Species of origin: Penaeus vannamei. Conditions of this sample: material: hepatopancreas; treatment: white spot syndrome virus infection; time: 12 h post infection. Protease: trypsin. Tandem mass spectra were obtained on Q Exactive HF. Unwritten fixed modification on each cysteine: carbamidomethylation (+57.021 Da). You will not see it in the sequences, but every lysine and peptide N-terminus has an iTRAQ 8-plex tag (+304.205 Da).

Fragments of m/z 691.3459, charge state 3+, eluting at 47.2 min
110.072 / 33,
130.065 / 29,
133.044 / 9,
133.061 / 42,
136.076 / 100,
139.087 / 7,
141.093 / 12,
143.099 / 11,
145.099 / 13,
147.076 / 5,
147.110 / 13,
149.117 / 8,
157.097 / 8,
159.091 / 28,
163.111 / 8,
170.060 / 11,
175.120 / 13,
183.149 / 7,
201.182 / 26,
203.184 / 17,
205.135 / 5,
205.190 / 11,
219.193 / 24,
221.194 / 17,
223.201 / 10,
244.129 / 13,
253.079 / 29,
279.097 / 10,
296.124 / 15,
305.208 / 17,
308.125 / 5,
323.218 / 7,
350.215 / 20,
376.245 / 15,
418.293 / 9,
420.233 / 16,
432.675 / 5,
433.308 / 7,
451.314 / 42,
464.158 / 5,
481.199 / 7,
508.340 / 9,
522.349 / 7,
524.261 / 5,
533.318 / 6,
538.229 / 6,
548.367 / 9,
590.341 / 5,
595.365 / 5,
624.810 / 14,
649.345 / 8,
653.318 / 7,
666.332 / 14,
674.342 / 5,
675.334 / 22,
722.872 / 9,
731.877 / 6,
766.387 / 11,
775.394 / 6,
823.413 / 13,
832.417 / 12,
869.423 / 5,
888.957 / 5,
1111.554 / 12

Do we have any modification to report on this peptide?
No.

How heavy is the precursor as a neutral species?
Neutral mass = 3 × (m/z − 1.00728) = 2071.016 Da.

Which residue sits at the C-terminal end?
The residue is asparagine (N).

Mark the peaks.
136.076 = Imm-Y, 133.061 = y1, 110.072 = Imm-H, 675.334 = b10(2+), 376.245 = b1, 296.124 = y2, 624.810 = b9(2+), 666.332 = b10-H2O(2+), 823.413 = b13-H2O(2+), 832.417 = b13(2+), 1111.554 = b8, 766.387 = b12-H2O(2+), 279.097 = y2-NH3, 722.872 = b11-H2O(2+), 649.345 = b4, 775.394 = b12(2+), 731.877 = b11(2+), 888.957 = b14(2+), 869.423 = b6

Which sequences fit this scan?
ATGDGYLEHTLSNIYN
Posterior probability: 99%

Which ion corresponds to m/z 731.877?
The peak at m/z 731.877 is assigned to b11(2+), which represents the first 11 residues (ATGDGYLEHTL), charge 2+.